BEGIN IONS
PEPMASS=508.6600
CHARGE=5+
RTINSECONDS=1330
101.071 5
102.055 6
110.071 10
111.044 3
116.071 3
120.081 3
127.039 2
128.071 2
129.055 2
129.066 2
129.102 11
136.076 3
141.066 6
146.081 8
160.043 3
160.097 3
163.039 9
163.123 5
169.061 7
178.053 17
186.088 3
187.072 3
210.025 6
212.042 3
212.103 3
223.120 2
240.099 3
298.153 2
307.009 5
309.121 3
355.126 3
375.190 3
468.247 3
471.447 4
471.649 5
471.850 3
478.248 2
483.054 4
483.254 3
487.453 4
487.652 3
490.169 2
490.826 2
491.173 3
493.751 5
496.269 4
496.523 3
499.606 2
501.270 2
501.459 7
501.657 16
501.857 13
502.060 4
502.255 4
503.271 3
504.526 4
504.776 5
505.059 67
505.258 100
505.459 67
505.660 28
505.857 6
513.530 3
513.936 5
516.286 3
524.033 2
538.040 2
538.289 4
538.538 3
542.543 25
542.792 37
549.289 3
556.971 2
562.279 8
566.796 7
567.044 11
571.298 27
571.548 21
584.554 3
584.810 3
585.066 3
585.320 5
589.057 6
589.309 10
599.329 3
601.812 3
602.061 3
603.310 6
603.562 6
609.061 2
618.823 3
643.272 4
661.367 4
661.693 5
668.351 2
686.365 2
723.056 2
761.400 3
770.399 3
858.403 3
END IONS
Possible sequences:
  EGADGQWKKGFVLHKSKSEEAHA, 99%
Mods: none | Formula: C112H171N33O35 | Calculated monoisotopic mass: 2538.2615 Da | Precursor error: +0.8 ppm | Bond coverage: 13 of 22 | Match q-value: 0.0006 | Protein: SERPINE1 mRNA-binding protein 1 (SERBP1, Q8NC51) | Location: 313-335 | Protein's organism: Homo sapiens | Measured neutral mass: 2538.264 Da | Residues the ladder does not order: E1-G2, G5-Q6, G10-F11, S16-K17, S18-E20, A21-A23
Peak labels:
- 298.153: y3
- 643.272: y6
- 858.403: y8
- 493.751: y9(2+)
- 562.279: y10(2+)
- 375.190: y10(3+)
- 618.823: y11(2+)
- 668.351: y12(2+)
- 770.399: y14(2+)
- 513.936: y14(3+)
- 599.329: y16(3+)
- 661.367: y17(3+)
- 723.056: y19(3+)
- 761.400: y20(3+)
- 471.447: y21(5+)
- 187.072: b2
- 169.061: b2-H2O
- 240.099: b3-H2O
- 355.126: b4-H2O
- 102.055: a1
- 505.059: p-H2O(5+)
- 505.258: p-NH3(5+)
- 101.071: imm(Q)
- 110.071: imm(H)
- 120.081: imm(F)
- 471.649: y21(5+) iso1
- 471.850: y21(5+) iso2
- 505.459: p-NH3(5+) iso1
- 505.660: p-NH3(5+) iso2
- 505.857: p-NH3(5+) iso3

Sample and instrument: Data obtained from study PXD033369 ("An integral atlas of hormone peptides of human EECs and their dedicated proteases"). Sample from Homo sapiens. Lysates: urea lysis, methanol/chloroform peptide extraction; supernatants acidified. Reduction/alkylation, Oasis HLB SPE. Nano-LC C18 (Poroshell 50 cm), 95 min gradient, Orbitrap Exploris 480 DDA, stepped HCD. Conditions of this sample: genotype: CPE knockout. No protease step here; the peptides were measured undigested. Instrument used: Orbitrap Exploris 480.